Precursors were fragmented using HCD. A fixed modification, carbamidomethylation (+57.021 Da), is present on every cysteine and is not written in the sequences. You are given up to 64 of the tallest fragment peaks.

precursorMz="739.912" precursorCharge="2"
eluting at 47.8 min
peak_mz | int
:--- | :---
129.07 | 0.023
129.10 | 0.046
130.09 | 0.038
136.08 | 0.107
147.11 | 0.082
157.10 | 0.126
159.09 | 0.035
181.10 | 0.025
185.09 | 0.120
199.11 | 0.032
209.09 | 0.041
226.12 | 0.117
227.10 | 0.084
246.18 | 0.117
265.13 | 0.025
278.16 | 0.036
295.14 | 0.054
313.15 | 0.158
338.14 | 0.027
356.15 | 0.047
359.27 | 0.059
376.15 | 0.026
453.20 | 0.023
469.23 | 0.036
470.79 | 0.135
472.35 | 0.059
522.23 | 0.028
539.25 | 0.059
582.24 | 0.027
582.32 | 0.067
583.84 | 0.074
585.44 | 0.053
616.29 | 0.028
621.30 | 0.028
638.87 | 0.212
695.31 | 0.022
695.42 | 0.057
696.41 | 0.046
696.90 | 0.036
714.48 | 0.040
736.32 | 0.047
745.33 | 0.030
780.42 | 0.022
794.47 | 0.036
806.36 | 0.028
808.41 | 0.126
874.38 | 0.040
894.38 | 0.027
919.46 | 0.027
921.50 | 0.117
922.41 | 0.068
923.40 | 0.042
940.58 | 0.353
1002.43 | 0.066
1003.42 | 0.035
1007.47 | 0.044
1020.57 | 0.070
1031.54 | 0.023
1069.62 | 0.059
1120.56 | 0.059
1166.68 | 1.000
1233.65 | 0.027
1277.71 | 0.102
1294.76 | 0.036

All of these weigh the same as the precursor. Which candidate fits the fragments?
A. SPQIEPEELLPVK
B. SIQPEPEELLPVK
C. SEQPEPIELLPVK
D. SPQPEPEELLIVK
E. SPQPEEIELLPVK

Candidate D.

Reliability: 0.99
Peak labels: [(1166.68, "y_10"), (940.58, "y_8"), (638.87, "y_11-H2O^2"), (313.15, "b_3"), (470.79, "y_8^2"), (157.10, "a_2"), (185.09, "b_2"), (246.18, "y_2"), (226.12, "int PQ"), (1277.71, "y_11-NH3"), (227.10, "int PE"), (147.11, "y_1"), (583.84, "y_10^2"), (582.32, "int PEELL"), (472.35, "y_4"), (539.25, "b_5"), (359.27, "y_3"), (1120.56, "b_10"), (1069.62, "y_9"), (295.14, "b_3-H2O"), (585.44, "y_5"), (356.15, "int EPE"), (129.10, "y_1-H2O"), (1007.47, "b_9"), (209.09, "int PE-H2O"), (714.48, "y_6"), (130.09, "y_1-NH3"), (469.23, "int PEEL"), (199.11, "int PE-CO"), (522.23, "b_5-NH3"), (894.38, "b_8"), (1233.65, "b_11"), (338.14, "int EPE-H2O"), (582.24, "int PEPEE"), (453.20, "int PEPE")]